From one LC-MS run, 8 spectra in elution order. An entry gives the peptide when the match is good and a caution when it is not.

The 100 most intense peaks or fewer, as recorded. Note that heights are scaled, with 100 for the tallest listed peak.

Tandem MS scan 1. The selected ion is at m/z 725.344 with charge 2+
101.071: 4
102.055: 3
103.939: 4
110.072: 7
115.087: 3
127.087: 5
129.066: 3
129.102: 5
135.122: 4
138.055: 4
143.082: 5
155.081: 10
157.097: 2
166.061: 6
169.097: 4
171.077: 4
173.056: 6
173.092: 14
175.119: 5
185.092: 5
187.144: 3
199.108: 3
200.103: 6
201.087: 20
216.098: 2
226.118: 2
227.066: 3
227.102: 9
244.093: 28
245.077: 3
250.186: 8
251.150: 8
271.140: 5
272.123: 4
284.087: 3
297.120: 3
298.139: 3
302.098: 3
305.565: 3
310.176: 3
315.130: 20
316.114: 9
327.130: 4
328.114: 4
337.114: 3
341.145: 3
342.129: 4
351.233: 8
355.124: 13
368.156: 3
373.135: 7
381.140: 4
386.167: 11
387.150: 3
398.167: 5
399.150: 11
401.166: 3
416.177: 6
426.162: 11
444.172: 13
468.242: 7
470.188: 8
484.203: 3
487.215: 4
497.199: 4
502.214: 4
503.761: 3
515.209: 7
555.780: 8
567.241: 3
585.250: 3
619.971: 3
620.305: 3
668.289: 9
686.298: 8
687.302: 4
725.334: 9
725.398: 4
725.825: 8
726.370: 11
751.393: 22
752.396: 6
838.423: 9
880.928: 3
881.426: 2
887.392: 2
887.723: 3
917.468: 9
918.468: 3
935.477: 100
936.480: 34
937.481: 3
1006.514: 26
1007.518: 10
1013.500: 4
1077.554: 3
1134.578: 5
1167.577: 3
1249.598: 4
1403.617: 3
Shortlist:
1. AEDGAAPSPSSETPK[Label:13C(6)] [near certain, 99%]
Elemental formula: C53[13C]6H94N16O26
Order not fixed by the main ion series: A1-E2, P9-E12, P14-K15
Fragment assignments: 935.48 -> y9, 936.48 -> y9 13C, 244.09 -> int. DGA, 1006.51 -> y10, 751.39 -> y7, 315.13 -> int. DGAA, 201.09 -> b2, 173.09 -> a2, 355.12 -> b4-H2O, 444.17 -> b5, 426.16 -> b5-H2O, 1007.52 -> y10 13C, 917.47 -> y9-H2O, 316.11 -> b3, 838.42 -> y8, 250.19 -> y2, 351.23 -> y3, 468.24 -> y9²⁺, 373.14 -> b4, 515.21 -> b6, 416.18 -> a5, 200.10 -> int. GAA, 173.06 -> int. DG, 752.40 -> y7 13C, 143.08 -> int. AA, 185.09 -> int. PS, 1134.58 -> y12, 1249.60 -> y13, 135.12 -> y1-H2O, 497.20 -> b6-H2O, 272.12 -> int. SPS, 487.22 -> a6, 502.21 -> int. PSSET, 169.10 -> int. AP, 101.07 -> int. GA-CO, 102.06 -> E immonium, 245.08 -> int. ED, 227.07 -> int. ED-H2O, 129.07 -> int. GA, 284.09 -> int. EDG-H2O, 503.76 -> y10²⁺, 585.25 -> int. PSPSSE, 1077.55 -> y11, 199.11 -> int. TP, 918.47 -> y9-H2O 13C, 115.09 -> int. AA-CO, 302.10 -> int. EDG, 401.17 -> int. PSSE, 937.48 -> y9 13C2, 157.10 -> int. PS-CO

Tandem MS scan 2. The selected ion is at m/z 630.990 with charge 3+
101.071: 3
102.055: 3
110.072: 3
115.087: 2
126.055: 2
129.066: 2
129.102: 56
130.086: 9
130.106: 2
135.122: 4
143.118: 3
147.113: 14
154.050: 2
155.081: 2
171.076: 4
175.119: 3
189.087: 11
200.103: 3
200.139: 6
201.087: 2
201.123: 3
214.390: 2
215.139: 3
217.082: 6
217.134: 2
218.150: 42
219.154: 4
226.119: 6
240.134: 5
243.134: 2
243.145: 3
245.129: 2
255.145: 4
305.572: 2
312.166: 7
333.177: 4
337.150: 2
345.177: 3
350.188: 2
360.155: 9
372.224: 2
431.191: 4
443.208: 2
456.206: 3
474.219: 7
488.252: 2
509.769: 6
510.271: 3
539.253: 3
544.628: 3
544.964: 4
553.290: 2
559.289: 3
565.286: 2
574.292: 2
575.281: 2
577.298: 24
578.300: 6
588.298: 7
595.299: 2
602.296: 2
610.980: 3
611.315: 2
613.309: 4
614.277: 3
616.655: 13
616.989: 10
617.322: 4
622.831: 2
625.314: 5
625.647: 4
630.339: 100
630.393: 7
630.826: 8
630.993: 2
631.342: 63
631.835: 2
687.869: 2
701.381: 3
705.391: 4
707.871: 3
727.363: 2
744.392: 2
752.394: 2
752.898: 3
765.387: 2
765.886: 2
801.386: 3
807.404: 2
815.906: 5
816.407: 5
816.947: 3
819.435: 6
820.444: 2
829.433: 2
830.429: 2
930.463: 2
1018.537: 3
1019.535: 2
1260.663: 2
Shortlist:
1. SEKER[Deamidated]IEAQNKPFDAK [very likely, 90%]
Elemental formula: C81H131N23O29
Order not fixed by the main ion series: S1-E2, A8-Q9, P12-F13
Fragment assignments: 129.10 -> y1-H2O, 218.15 -> y2, 577.30 -> y5, 147.11 -> y1, 189.09 -> a2, 130.09 -> y1-NH3, 360.16 -> int. PFD, 474.22 -> b4, 217.08 -> b2, 578.30 -> y5 13C, 200.14 -> y2-H2O, 819.44 -> y7, 509.77 -> y9²⁺, 625.31 -> precursor-NH3³⁺, 431.19 -> int. PFDA, 625.65 -> precursor-NH3³⁺ 13C, 705.39 -> y6, 219.15 -> y2 13C, 333.18 -> y3, 215.14 -> int. IE-CO, 243.15 -> int. NK, 102.06 -> E immonium, 200.10 -> int. AQ, 1018.54 -> y9, 559.29 -> y5-H2O, 456.21 -> b4-H2O, 510.27 -> y9²⁺ 13C, 345.18 -> b3, 201.12 -> y2-NH3, 614.28 -> b5-NH3, 101.07 -> Q immonium, 130.11 -> y1-H2O 13C, 829.43 -> y14-NH3²⁺, 930.46 -> y8-NH3, 820.44 -> y7 13C, 744.39 -> b6, 630.99 -> precursor³⁺, 488.25 -> int. KPFD, 243.13 -> int. IE, 1260.66 -> y11, 765.89 -> y13-NH3²⁺ 13C, 1019.54 -> y9 13C, 727.36 -> b6-NH3, 201.09 -> int. EA, 245.13 -> int. PF, 765.39 -> y13-NH3²⁺, 574.29 -> y10²⁺, 217.13 -> int. PF-CO, 565.29 -> y10-H2O²⁺

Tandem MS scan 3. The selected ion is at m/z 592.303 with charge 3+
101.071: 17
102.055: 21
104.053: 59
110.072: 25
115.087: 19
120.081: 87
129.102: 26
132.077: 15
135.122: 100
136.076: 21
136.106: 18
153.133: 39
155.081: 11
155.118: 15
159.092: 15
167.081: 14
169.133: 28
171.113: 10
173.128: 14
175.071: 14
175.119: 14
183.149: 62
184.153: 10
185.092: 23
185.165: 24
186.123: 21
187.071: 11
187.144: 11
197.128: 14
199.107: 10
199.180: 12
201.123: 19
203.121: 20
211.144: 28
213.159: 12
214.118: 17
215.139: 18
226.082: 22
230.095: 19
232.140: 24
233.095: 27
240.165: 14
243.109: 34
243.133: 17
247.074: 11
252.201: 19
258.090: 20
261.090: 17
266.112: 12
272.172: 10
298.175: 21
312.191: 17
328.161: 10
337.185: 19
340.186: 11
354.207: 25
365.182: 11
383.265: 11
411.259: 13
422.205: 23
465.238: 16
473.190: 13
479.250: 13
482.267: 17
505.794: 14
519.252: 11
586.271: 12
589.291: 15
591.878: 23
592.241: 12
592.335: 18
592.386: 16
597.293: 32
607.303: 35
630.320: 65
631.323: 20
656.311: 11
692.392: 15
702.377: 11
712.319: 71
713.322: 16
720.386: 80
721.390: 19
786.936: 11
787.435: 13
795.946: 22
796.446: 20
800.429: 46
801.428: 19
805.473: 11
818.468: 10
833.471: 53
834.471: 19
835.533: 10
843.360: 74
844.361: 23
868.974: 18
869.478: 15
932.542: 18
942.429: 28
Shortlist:
1. K[Label:13C(6)]LEDDILVMDDQNSK[Label:13C(6)] [near certain, 99%]
Elemental formula: C61[13C]12H123N19O29S
Order not fixed by the main ion series: K1-D5
Fragment assignments: 135.12 -> y1-H2O, 720.39 -> b6, 843.36 -> y7, 712.32 -> y6, 104.05 -> M immonium, 833.47 -> b7, 153.13 -> y1, 607.30 -> b5, 597.29 -> y5, 942.43 -> y8, 354.21 -> y3, 844.36 -> y7 13C, 102.06 -> E immonium, 721.39 -> b6 13C, 337.19 -> y3-NH3, 834.47 -> b7 13C, 136.11 -> y1-NH3, 932.54 -> b8, 101.07 -> Q immonium, 482.27 -> y4, 713.32 -> y6 13C, 465.24 -> y4-NH3, 692.39 -> a6, 589.29 -> b5-H2O, 240.17 -> y2, 473.19 -> int. LEDD, 702.38 -> b6-H2O, 519.25 -> y9-H2O²⁺, 805.47 -> a7

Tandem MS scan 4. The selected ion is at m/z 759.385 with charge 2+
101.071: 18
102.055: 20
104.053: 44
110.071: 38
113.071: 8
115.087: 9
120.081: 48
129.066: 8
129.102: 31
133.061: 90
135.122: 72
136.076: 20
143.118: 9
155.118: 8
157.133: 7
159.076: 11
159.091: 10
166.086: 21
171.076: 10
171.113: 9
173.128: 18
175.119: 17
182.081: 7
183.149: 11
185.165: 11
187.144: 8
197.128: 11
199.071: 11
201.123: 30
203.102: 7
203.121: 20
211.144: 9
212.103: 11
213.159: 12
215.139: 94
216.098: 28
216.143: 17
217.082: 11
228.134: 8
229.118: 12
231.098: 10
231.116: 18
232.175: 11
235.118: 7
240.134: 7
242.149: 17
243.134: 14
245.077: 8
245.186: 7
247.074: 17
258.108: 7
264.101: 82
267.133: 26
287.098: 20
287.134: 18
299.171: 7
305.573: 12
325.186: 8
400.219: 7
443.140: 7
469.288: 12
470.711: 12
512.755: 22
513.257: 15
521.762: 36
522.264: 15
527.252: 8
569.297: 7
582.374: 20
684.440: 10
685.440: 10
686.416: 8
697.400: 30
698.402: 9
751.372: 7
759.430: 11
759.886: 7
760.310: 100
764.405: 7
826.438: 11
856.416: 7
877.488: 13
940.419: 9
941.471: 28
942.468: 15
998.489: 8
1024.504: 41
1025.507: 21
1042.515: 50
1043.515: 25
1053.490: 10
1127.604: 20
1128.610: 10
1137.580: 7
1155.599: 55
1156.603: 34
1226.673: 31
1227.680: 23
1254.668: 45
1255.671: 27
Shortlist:
1. RVNVLDEDTLVMN [near certain, 99%]
Elemental formula: C63H108N18O23S
Order not fixed by the main ion series: R1-V4
Fragment assignments: 133.06 -> y1, 264.10 -> y2, 1155.60 -> b10, 1042.52 -> b9, 1254.67 -> b11, 104.05 -> M immonium, 1024.50 -> b9-H2O, 521.76 -> b9²⁺, 1156.60 -> b10 13C, 1226.67 -> a11, 697.40 -> b6, 941.47 -> b8, 1255.67 -> b11 13C, 1043.52 -> b9 13C, 1227.68 -> a11 13C, 512.76 -> b9-H2O²⁺, 1025.51 -> b9-H2O 13C, 102.06 -> E immonium, 582.37 -> b5, 1127.60 -> a10, 247.07 -> y2-NH3, 522.26 -> b9²⁺ 13C, 942.47 -> b8 13C, 513.26 -> b9-H2O²⁺ 13C, 469.29 -> b4, 826.44 -> b7, 1128.61 -> a10 13C, 698.40 -> b6 13C, 569.30 -> b10-H2O²⁺, 1137.58 -> b10-H2O

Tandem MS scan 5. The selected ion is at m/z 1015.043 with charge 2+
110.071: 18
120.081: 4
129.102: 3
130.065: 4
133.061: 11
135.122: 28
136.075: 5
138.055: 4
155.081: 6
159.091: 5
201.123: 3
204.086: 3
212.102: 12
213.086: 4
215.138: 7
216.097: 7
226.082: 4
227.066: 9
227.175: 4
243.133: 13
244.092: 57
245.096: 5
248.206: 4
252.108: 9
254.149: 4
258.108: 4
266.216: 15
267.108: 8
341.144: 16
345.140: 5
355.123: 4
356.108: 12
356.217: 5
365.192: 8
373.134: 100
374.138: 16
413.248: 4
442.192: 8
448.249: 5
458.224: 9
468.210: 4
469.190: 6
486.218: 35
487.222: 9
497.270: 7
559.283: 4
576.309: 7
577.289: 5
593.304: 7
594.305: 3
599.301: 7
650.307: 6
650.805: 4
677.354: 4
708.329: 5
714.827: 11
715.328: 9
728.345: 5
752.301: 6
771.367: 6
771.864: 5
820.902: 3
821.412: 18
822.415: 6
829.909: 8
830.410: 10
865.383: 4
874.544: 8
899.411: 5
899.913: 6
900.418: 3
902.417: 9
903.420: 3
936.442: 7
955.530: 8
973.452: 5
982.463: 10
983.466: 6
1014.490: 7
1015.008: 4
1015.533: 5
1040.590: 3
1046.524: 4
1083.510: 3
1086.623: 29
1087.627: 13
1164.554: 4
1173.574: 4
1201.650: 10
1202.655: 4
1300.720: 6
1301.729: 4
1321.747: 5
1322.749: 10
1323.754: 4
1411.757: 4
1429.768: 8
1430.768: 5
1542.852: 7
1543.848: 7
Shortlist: not identified

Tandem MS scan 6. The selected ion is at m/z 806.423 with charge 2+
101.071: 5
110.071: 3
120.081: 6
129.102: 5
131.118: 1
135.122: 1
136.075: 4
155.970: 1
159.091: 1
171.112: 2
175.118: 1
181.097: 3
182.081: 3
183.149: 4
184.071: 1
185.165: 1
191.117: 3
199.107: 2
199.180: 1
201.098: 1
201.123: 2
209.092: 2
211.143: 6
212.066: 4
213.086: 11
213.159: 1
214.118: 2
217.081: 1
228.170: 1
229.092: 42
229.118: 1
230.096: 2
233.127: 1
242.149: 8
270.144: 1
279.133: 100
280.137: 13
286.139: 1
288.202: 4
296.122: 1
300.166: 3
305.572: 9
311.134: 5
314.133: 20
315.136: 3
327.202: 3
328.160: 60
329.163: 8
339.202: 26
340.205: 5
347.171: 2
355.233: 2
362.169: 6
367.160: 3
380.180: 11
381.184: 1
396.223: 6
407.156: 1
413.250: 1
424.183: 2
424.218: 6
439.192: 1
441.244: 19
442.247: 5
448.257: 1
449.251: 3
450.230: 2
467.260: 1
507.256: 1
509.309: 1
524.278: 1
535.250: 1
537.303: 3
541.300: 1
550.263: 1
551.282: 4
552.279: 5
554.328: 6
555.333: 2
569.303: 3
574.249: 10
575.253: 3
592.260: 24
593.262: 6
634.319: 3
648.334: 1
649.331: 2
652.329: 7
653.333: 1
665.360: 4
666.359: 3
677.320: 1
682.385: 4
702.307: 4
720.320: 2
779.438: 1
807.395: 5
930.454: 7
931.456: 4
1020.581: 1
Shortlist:
1. NNVILQPLQPDTPY [near certain, 99%]
Elemental formula: C73H114N18O23
Order not fixed by the main ion series: P10-D11
Fragment assignments: 279.13 -> y2, 328.16 -> b3, 229.09 -> b2, 339.20 -> int. LQP, 592.26 -> y5, 314.13 -> int. PDT, 441.24 -> b4, 280.14 -> y2 13C, 380.18 -> y3, 213.09 -> int. PD, 574.25 -> y5-H2O, 329.16 -> b3 13C, 242.15 -> int. LQ, 652.33 -> int. PLQPDT, 930.45 -> y8, 424.22 -> b4-NH3, 593.26 -> y5 13C, 362.17 -> y3-H2O, 211.14 -> int. PL, 554.33 -> b5, 101.07 -> Q immonium, 311.13 -> b3-NH3, 340.21 -> int. LQP 13C, 442.25 -> b4 13C, 212.07 -> b2-NH3, 682.39 -> b6, 931.46 -> y8 13C, 665.36 -> b6-NH3, 702.31 -> y6-H2O, 136.08 -> Y immonium, 551.28 -> int. PLQPD, 183.15 -> int. PL-CO, 575.25 -> y5-H2O 13C, 537.30 -> b5-NH3, 300.17 -> a3, 315.14 -> int. PDT 13C, 181.10 -> int. TP-H2O, 327.20 -> int. NVI, 182.08 -> y1, 720.32 -> y6, 230.10 -> b2 13C, 199.11 -> int. TP, 214.12 -> int. NV, 355.23 -> int. ILQ, 555.33 -> b5 13C, 171.11 -> int. TP-CO, 779.44 -> b7, 201.10 -> a2, 413.25 -> a4, 213.16 -> int. VI, 185.17 -> int. VI-CO, 1020.58 -> b9, 653.33 -> int. PLQPDT 13C, 217.08 -> int. DT, 467.26 -> int. QPLQ, 381.18 -> y3 13C, 296.12 -> int. PDT-H2O

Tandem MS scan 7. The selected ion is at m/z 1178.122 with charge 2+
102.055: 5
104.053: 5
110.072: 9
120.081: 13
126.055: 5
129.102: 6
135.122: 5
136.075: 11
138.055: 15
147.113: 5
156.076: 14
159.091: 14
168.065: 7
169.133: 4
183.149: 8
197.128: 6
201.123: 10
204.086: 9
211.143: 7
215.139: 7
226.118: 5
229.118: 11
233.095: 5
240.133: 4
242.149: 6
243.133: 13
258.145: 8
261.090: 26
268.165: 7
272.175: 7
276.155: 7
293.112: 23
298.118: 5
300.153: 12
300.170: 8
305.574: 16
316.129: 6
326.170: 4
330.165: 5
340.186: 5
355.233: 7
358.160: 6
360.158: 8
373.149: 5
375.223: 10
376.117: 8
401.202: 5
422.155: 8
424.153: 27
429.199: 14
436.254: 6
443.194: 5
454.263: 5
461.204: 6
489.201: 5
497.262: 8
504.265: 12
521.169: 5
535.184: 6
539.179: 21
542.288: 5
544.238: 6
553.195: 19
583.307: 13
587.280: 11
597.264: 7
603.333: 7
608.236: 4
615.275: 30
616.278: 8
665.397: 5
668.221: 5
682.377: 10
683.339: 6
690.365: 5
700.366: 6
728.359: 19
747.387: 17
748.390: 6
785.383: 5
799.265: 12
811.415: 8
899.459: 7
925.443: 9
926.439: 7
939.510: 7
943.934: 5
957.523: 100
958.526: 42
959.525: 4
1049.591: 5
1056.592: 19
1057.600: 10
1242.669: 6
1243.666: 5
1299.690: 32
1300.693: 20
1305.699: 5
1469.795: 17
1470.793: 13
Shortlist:
1. ADLEWLRGIGWVPIGSVEVEK via the M+2 peak [very likely, 90%]
Elemental formula: C109H169N27O31
Order not fixed by the main ion series: A1-L3, G8-I9, P13-I14
Fragment assignments: 957.52 -> y9, 958.53 -> y9 13C, 1299.69 -> y12, 615.28 -> b5, 1300.69 -> y12 13C, 1056.59 -> y10, 728.36 -> b6, 747.39 -> y7, 1469.80 -> y14, 159.09 -> W immonium, 429.20 -> b4, 1470.79 -> y14 13C, 583.31 -> int. PIGSVE, 300.15 -> b3, 504.27 -> y4, 587.28 -> a5, 1057.60 -> y10 13C, 375.22 -> y3, 616.28 -> b5 13C, 258.15 -> y2-H2O, 603.33 -> y5, 597.26 -> b5-H2O, 276.16 -> y2, 939.51 -> y9-H2O, 268.17 -> int. PIG, 358.16 -> int. DLE, 1242.67 -> y11, 129.10 -> y1-H2O, 700.37 -> a6, 748.39 -> y7 13C, 544.24 -> int. DLEW, 454.26 -> int. PIGSV, 690.37 -> y6, 401.20 -> a4, 1243.67 -> y11 13C, 147.11 -> y1, 102.06 -> E immonium, 959.53 -> y9 13C2

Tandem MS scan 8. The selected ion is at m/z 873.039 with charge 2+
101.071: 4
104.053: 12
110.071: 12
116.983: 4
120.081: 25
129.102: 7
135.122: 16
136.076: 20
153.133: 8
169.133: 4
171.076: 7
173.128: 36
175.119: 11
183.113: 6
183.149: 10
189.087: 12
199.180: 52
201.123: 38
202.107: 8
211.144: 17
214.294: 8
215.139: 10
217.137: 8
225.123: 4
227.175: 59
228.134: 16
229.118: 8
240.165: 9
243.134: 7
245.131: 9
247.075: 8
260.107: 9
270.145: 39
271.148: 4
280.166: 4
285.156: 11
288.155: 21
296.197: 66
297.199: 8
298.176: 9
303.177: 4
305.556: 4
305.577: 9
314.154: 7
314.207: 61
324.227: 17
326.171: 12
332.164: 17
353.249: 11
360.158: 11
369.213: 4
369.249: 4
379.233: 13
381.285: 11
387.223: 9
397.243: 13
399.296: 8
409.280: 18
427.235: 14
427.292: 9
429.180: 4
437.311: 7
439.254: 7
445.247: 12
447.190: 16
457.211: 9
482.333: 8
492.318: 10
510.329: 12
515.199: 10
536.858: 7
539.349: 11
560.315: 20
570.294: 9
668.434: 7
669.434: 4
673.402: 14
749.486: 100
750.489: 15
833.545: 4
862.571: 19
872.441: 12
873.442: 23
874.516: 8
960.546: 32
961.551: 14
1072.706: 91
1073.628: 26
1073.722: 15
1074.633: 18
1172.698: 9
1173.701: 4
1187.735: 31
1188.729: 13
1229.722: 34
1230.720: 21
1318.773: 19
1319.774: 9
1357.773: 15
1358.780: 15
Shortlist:
1. LLSLMDPLLPLSVLSK[Label:13C(6)] [very likely, 90%]
Elemental formula: C75[13C]6H143N17O22S
Order not fixed by the main ion series: P7-L8, P10-L11, S12-V13
Fragment assignments: 749.49 -> y7, 1072.71 -> y10, 296.20 -> b3-H2O, 314.21 -> b3, 227.18 -> b2, 199.18 -> a2, 201.12 -> int. LS, 173.13 -> int. LS-CO, 1187.74 -> y11, 862.57 -> y8, 1318.77 -> y12, 409.28 -> b4-H2O, 324.23 -> int. PLL, 332.16 -> int. SLM, 211.14 -> int. PL, 135.12 -> y1-H2O, 447.19 -> int. SLMD, 750.49 -> y7 13C, 1188.73 -> y11 13C, 397.24 -> int. PLSV, 510.33 -> int. PLSVL, 104.05 -> M immonium, 445.25 -> int. LSLM, 326.17 -> int. DPL, 539.35 -> y5, 353.25 -> y3, 360.16 -> int. LMD, 183.15 -> int. PL-CO, 387.22 -> int. SVLS, 245.13 -> int. LM, 240.17 -> y2, 1319.77 -> y12 13C, 427.29 -> b4, 457.21 -> int. LMDP, 298.18 -> int. PLS, 399.30 -> a4, 217.14 -> int. LM-CO, 297.20 -> b3-H2O 13C, 153.13 -> y1, 247.08 -> int. MD, 439.25 -> int. DPLL, 536.86 -> y10²⁺, 314.15 -> int. SLM-H2O, 437.31 -> int. LLPL, 183.11 -> int. LS-H2O, 280.17 -> int. PLS-H2O

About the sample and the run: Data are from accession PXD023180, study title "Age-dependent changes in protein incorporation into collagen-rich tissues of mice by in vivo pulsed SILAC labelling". Species of origin: Mus musculus. Male mice were fed a heavy-lysine SILAC diet for 3-week pulses at different ages (weaning to 7 weeks, with or without a 3-week light chase; 12–15 weeks; 42–45 weeks). The study measured new protein incorporation into cartilage, bone, skin and plasma to follow proteome turnover during skeletal growth and ageing. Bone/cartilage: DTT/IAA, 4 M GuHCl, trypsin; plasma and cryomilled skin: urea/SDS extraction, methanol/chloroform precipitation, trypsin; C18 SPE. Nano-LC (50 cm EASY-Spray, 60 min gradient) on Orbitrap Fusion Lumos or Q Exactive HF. Conditions of this sample: treatment: pulsed SILAC heavy lysine diet. Digest: trypsin. Fragmentation: HCD.